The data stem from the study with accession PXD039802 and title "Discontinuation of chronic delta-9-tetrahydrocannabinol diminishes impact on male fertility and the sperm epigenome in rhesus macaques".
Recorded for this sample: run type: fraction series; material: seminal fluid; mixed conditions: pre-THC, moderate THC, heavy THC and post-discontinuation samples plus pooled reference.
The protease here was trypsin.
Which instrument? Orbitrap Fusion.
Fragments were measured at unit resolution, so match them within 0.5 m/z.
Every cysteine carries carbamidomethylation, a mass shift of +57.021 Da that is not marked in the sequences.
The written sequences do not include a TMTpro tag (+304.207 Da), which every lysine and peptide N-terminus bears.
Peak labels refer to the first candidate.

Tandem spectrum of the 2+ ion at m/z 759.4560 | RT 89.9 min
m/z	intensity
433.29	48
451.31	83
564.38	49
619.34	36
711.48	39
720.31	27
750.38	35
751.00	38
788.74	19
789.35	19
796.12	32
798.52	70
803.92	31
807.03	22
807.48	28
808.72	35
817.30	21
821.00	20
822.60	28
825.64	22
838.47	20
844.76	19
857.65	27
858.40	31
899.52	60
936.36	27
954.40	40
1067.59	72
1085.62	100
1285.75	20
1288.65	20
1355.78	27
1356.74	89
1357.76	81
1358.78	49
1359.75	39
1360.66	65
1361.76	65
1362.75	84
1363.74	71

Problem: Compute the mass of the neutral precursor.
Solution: Using (m/z − 1.00728) × 2, the mass is 1516.897 Da.

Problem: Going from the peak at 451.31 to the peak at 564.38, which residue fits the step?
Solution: The observed gap, 113.07, agrees with the residue mass of leucine or isoleucine (L/I), 113.08.

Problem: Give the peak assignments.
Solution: 433.29 = b1+ | 451.31 = y1+ | 564.38 = y2+ | 619.34 = b2+ | 711.48 = y3+ | 720.31 = b3+ | 750.38 = p-H2O++ | 789.35 = b4-H2O+ | 798.52 = y4+ | 807.48 = b4+ | 899.52 = y5+ | 936.36 = b5-H2O+ | 954.40 = b5+ | 1067.59 = b6+ | 1085.62 = y6+

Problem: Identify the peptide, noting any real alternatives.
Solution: QWTSFLK, high

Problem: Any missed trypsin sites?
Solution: None present.